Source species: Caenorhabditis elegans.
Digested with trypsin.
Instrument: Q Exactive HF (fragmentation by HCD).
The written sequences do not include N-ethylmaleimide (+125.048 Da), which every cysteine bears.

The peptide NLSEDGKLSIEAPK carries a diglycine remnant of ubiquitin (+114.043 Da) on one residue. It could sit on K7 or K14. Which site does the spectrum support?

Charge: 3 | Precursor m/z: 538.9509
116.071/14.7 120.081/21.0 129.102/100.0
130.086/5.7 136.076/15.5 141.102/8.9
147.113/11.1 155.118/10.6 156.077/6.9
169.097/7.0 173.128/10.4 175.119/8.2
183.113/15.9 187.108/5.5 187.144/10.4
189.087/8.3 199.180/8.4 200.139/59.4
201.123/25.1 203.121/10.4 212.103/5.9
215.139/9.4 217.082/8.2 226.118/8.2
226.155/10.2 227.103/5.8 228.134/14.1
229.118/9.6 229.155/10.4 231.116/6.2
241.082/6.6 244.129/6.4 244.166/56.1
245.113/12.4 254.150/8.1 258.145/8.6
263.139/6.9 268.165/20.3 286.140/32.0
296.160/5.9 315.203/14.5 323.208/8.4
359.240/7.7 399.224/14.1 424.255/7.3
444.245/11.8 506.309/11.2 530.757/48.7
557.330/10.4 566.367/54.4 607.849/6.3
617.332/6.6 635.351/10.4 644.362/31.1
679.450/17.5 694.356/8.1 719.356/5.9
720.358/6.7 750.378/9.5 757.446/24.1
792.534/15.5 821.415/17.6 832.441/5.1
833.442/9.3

The modification is placed on K7, which gives NLSEDGK[GG]LSIEAPK. There is a fit between y2 at 244.166, y6 at 644.362 and y7 at 757.446 and K7, and none between y2 at 244.166, y6 at 644.362 and y7 at 757.446 and K14.

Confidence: 0.99
Peak labels: 147.113 y1, 244.166 y2, 315.203 y3, 444.245 y4, 557.330 y5, 644.362 y6, 757.446 y7, 694.356 y12^2, 228.134 b2, 129.102 y1-H2O, 130.086 y1-NH3, 226.155 y2-H2O, 200.139 a2